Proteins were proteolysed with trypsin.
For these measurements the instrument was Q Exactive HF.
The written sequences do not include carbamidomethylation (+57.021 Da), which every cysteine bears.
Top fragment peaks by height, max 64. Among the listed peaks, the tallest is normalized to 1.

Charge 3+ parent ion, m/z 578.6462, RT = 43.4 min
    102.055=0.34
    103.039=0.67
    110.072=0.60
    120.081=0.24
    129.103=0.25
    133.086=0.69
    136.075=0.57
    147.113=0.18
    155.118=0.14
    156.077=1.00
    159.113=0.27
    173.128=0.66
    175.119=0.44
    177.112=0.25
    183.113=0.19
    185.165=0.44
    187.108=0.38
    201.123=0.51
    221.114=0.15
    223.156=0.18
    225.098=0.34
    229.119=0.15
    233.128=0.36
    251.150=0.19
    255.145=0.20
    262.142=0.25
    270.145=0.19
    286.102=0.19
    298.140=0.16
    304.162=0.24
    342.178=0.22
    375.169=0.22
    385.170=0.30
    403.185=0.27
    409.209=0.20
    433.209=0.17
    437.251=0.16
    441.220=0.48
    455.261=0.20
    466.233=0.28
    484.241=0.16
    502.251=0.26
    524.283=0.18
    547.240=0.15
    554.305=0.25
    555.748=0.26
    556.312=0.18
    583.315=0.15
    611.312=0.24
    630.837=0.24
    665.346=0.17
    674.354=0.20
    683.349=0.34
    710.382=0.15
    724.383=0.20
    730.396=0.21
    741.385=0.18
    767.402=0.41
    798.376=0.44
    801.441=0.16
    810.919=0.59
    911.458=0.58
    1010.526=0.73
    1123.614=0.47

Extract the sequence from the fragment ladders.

The precursor ion at m/z 578.6462 carries charge 3+, so its neutral mass is 1732.917 Da.

y ladder from the C-terminus, baseline water + proton = 19.018:
y1 175.119: +156.101 = R
y2 304.162: +129.043 = E
y3 441.220: +137.058 = H
y4 554.305: +113.085 = L/I
y5 683.349: +129.044 = E
y6 798.376: +115.027 = D
y7 911.458: +113.082 = L/I
y8 1010.526: +99.068 = V
y9 1123.614: +113.088 = L/I
From: last y ion; to: whole peptide (MH+); difference: 610.31 = a gap of unknown composition

b ions: N-terminus first, starting mass one proton (1.007):
b2 201.123: +200.116 = a gap, perhaps L/I + S, or T + V
b ion 611.312: +410.189 = a gap of unknown composition

Partial sequence: [200.116][410.189]LVLDELHER. L stands for leucine or isoleucine, which have the same mass.

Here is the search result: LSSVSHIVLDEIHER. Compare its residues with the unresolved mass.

200.116 = LS (calculated 200.116)
410.189 = SVSH (calculated 410.191)
Peptide mass: 1732.911 Da (calculated).

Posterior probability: 99%
Annotation:
  1010.526 y8
  173.128 a2
  110.072 H immonium
  810.919 y14^2+
  911.458 y7
  201.123 b2
  441.220 y3
  1123.614 y9
  798.376 y6
  175.119 y1
  767.402 y13^2+
  187.108 internal SV
  683.349 y5
  225.098 internal SH
  102.055 E immonium
  159.113 internal SV-28
  554.305 y4
  611.312 b6
  304.162 y2
  630.837 y10^2+
  342.178 y5^2+
  674.354 y11^2+
  183.113 b2-18
  270.145 b3-18
  251.150 internal HI
  223.156 internal HI-28
  437.251 internal VSHI
  229.119 internal LD
  221.114 y3^2+
  583.315 a6